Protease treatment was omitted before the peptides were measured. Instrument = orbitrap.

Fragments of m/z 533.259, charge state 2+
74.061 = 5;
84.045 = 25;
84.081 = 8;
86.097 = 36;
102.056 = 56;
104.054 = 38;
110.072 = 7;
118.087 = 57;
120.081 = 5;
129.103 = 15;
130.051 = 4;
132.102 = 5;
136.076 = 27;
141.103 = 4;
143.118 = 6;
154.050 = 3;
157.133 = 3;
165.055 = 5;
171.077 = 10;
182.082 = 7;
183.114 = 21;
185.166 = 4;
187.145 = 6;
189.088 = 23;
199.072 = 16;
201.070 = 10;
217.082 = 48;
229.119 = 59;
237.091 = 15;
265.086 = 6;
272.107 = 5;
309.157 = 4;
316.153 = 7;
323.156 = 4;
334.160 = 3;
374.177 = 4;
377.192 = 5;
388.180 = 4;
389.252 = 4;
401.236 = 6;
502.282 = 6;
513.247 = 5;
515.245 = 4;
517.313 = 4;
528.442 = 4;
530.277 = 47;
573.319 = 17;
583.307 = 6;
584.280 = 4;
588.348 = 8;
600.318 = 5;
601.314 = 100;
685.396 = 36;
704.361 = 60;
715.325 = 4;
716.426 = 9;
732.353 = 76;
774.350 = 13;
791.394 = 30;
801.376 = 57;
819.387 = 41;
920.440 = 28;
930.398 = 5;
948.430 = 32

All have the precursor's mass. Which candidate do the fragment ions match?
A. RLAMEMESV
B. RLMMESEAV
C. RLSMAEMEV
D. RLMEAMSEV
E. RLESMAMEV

It is D, RLMEAMSEV. How many b and y ions does each candidate match? 5 for A, 3 for B, 3 for C, 8 for D and 4 for E.

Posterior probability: 99%
Labelled peaks:
imm. E-H2O	84.05
imm. L/I	86.10
imm. E	102.06
imm. M	104.05
y1	118.09
internal SE-CO	189.09
internal SE-H2O	199.07
internal SE	217.08
y2-H2O	229.12
y3-H2O	316.15
y3	334.16
internal LME	374.18
b3	401.24
a4	502.28
b4-NH3	513.25
b4	530.28
a5	573.32
b5-H2O	583.31
b5	601.31
a6	704.36
b6-NH3	715.33
b6	732.35
a7	791.39
b7-H2O	801.38
b7	819.39
a8	920.44
b8	948.43